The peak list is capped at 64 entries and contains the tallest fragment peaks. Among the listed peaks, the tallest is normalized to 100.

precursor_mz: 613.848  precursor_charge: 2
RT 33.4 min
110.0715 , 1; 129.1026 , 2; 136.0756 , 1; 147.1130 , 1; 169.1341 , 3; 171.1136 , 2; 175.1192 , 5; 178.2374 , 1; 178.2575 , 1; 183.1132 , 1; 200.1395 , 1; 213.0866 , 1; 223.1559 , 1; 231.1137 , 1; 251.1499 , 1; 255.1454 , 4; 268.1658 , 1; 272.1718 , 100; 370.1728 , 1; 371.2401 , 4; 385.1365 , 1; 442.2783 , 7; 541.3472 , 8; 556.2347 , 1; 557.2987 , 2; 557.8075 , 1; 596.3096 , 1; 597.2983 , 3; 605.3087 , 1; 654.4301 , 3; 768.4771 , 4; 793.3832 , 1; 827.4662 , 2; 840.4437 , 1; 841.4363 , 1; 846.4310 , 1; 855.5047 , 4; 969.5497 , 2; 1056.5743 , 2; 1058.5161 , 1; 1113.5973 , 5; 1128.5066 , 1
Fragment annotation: {"y5": 541.3472, "y4": 442.2783, "y11": 1113.5973, "y1": 175.1192, "y3": 371.2401, "y8": 855.5047, "y7": 768.4771, "y6": 654.4301, "y11²⁺": 557.2987, "b2": 171.1136, "y10": 1056.5743, "y9": 969.5497, "b6-NH3": 556.2347, "internal VAP": 268.1658}
Peptide call: IGSNSNLVAPVR
Certainty: 95%
Mods: none | Elemental formula: C52H91N17O17 | Monoisotopic mass: 1225.6779 Da | Matched intensity: 26% | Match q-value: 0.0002 | Stretches of unproven order: P10-V11

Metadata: Species sampled: Moorella thermoacetica ATCC 39073. Recorded for this sample: strain: ATCC 39073. Enzyme: trypsin. Fragmentation by HCD; spectra measured on Orbitrap Fusion Lumos.